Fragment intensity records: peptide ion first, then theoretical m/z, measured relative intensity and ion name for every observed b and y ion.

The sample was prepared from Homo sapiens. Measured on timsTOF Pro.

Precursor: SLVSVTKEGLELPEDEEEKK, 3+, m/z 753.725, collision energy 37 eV
387.224 = 835 = b4
502.233 = 771 = y8 2+
558.775 = 999 = y9 2+
572.316 = 450 = b11 2+
623.296 = 735 = y10 2+
772.870 = 863 = y13 2+
844.477 = 614 = b8
887.441 = 514 = y15 2+
901.499 = 350 = b9
906.405 = 606 = y7
936.975 = 500 = y16 2+
980.492 = 528 = y17 2+
1003.458 = 485 = y8
1030.026 = 507 = y18 2+
1143.626 = 328 = b11

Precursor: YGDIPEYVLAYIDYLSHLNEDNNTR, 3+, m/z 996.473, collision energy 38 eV
336.119 = 999 = b3
449.203 = 181 = b4
504.252 = 338 = y4
546.256 = 407 = b5
738.347 = 641 = y12 2+
838.362 = 495 = b7
862.365 = 382 = y7
937.430 = 294 = b8
969.453 = 460 = y16 2+
1025.995 = 343 = y17 2+
1121.551 = 127 = b10
1157.061 = 470 = y19 2+
1270.109 = 671 = y21 2+

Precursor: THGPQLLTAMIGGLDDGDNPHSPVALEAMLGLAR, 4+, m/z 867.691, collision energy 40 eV
246.156 = 515 = y2
374.211 = 467 = b7 2+
416.262 = 383 = y4
424.735 = 640 = b8 2+
460.253 = 425 = b9 2+
529.346 = 311 = y5
660.386 = 359 = y6
731.423 = 221 = y7
838.451 = 604 = y16 2+
860.466 = 126 = y8
919.500 = 383 = b9
973.550 = 293 = y9
981.989 = 999 = y19 2+
1039.502 = 383 = y20 2+
1050.540 = 467 = b10
1124.555 = 790 = y22 2+
1153.066 = 461 = y23 2+
1163.624 = 485 = b11
1220.646 = 54 = b12

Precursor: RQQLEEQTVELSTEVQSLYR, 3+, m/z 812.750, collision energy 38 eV
451.266 = 390 = y3
498.261 = 568 = y8 2+
507.254 = 869 = b8 2+
538.298 = 479 = y4
541.777 = 595 = y9 2+
556.788 = 547 = b9 2+
621.310 = 540 = b10 2+
655.352 = 999 = b5
666.357 = 575 = y5
762.899 = 787 = y13 2+
765.425 = 602 = y6
885.947 = 397 = b15 2+
894.468 = 226 = y7
912.453 = 397 = b7
995.516 = 178 = y8
1013.501 = 431 = b8
1082.548 = 452 = y9
1112.569 = 794 = b9
1241.612 = 417 = b10
1354.696 = 465 = b11

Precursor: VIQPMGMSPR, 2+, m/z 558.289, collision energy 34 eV
272.172 = 150 = y2
359.204 = 178 = y3
490.244 = 211 = y4
547.266 = 239 = y5
678.306 = 178 = y6
775.359 = 999 = y7
903.418 = 248 = y8

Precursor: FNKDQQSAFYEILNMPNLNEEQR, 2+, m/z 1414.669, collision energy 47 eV
505.241 = 951 = b4
633.299 = 571 = b5
761.358 = 999 = b6
999.485 = 678 = y8
1066.495 = 452 = b9

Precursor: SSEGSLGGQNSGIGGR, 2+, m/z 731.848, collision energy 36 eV
289.162 = 721 = y3
402.246 = 569 = y4
448.167 = 638 = b5
459.267 = 694 = y5
546.299 = 569 = y6
561.251 = 694 = b6
660.342 = 736 = y7
675.294 = 548 = b8
788.401 = 659 = y8
803.353 = 389 = b9
845.422 = 700 = y9
902.444 = 999 = y10
1004.428 = 562 = b11
1015.528 = 437 = y11
1061.449 = 430 = b12
1102.560 = 333 = y12
1159.581 = 194 = y13
1174.533 = 215 = b13

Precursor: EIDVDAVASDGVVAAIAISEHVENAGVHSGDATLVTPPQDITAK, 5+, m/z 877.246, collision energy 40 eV
386.714 = 870 = y7 2+
435.240 = 690 = y8 2+
535.298 = 676 = y10 2+
572.256 = 230 = b5
643.293 = 316 = b6
742.362 = 431 = b7
772.420 = 352 = y7
813.399 = 999 = b8
869.473 = 518 = y8
970.520 = 244 = y9
1160.593 = 690 = y23 2+

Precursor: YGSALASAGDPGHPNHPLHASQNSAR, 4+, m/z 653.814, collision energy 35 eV
540.781 = 783 = y10 2+
662.322 = 999 = y6
666.332 = 721 = y12 2+
714.858 = 906 = y13 2+
860.425 = 814 = y16 2+
870.418 = 649 = y8
946.449 = 999 = y18 2+
981.968 = 958 = y19 2+
983.502 = 227 = y9
1080.554 = 721 = y10

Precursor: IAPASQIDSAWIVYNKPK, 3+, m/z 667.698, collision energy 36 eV
244.166 = 556 = y2
748.435 = 659 = y6
824.938 = 999 = y14 2+
860.457 = 679 = y15 2+
861.519 = 848 = y7
908.983 = 481 = y16 2+
1047.599 = 481 = y8
1118.636 = 537 = y9